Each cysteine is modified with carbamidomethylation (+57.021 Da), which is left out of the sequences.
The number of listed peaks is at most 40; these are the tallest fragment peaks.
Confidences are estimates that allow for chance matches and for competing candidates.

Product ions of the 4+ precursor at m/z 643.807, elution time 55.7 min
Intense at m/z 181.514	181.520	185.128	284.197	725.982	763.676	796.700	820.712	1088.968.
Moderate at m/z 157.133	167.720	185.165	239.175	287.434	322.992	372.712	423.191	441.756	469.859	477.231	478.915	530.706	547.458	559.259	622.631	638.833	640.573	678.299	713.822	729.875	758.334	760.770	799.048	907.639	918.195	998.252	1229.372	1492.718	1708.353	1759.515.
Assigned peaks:
m/z 477.231: y4
m/z 638.833: y10^2
m/z 725.982: y18^3
m/z 763.676: y19^3
m/z 796.700: y20^3
m/z 185.128: b2
m/z 284.197: b3
m/z 157.133: a2
Putative peptide: IAVLGSCAM(ox)FDDKWLDKEENSK
Chance of being right: 60%
Observed mass: 2571.199 Da

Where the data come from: Species: Chlamydomonas reinhardtii. The peptides come from proteins digested with trypsin. The spectra were recorded on Orbitrap Eclipse.